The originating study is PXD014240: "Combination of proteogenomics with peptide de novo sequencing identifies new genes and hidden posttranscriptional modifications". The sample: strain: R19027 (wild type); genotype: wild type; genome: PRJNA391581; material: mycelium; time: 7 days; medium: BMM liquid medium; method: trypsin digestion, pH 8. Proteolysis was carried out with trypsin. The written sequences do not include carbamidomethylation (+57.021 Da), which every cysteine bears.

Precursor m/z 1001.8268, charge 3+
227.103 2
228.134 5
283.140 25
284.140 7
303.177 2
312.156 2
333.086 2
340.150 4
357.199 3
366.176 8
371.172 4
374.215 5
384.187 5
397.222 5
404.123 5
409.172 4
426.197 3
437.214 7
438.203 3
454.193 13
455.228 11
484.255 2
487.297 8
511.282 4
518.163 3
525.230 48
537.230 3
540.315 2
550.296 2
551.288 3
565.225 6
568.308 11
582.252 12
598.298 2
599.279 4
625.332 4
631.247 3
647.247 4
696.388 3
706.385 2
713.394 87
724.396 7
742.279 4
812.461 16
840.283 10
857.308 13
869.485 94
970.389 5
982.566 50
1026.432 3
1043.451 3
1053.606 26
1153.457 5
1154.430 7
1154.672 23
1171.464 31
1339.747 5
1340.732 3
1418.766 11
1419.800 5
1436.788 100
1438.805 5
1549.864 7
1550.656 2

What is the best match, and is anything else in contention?
[-17.0265]-QDLNAGCDLNSPWLPGQTAIGVPEIAAGR (confidence 99%)

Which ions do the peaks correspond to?
y15 = 1436.79; y9 = 869.49; y7 = 713.39; y10 = 982.57; b5 = 525.23; b11 = 1171.46; y11 = 1053.61; int(PGQ) = 283.14; y8 = 812.46; b8 = 857.31; b4 = 454.19; b6 = 582.25; int(PGQTAI) = 568.31; y15-H2O = 1418.77; b8-NH3 = 840.28; y5 = 487.30; b11-NH3 = 1154.43; y16 = 1549.86; int(PW) = 284.14; b6-NH3 = 565.23; int(PGQT) = 384.19; int(PWL) = 397.22; y4 = 374.22; b11-H2O = 1153.46; int(LN) = 228.13; int(AGCD) = 404.12; b9 = 970.39; y14 = 1339.75; b3 = 340.15; b7 = 742.28; int(SPW) = 371.17; y7^2 = 357.20; a4 = 426.20; a3 = 312.16; int(GCD) = 333.09; y3 = 303.18; int(SPWL) = 484.26; b14-NH3 = 1550.66; int(PE) = 227.10

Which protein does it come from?
Uncharacterized protein (SMACR_03547, A0A8S9A658), residues 184 to 212.

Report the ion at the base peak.
The ion observed at m/z 1436.788 is y15. It represents the last 15 residues (PGQTAIGVPEIAAGR), charge 1+.

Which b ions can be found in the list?
b3, b4, b5, b6, b7, b8, b9 and b11.

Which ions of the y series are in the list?
y3, y4, y5, y7, y8, y9, y10, y11, y14, y15 and y16.